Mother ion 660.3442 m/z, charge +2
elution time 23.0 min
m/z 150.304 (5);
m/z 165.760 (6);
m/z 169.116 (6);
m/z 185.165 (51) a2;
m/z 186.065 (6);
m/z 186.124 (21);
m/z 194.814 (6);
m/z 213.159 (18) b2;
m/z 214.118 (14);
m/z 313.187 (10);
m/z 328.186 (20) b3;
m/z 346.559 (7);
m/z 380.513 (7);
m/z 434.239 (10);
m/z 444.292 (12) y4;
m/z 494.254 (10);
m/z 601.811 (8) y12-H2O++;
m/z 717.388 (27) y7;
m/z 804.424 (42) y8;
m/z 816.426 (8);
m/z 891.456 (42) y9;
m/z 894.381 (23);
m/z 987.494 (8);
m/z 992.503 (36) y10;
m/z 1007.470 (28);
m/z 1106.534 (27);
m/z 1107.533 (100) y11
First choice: VLDTSSGTDAVVR
Conf.: 99%
Could also be: nothing close
Elemental formula: C54H94N16O22; Error: +0.7 ppm; Intensity explained: 64%; Cleavages seen: 6 of 12; Species: Ferrimicrobium acidiphilum; Observed mass: 1318.674 Da; Residues the ladder does not order: V1-L2, G7-D9, A10-R13

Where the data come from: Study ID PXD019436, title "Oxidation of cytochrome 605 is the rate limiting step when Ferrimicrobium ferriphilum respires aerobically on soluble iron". This sample is of Ferrimicrobium acidiphilum DSM 19497 origin. Sample details: strain: DSM 19497; material: cells. Protease for the digest: trypsin. Data were collected with HCD fragmentation on Orbitrap Fusion.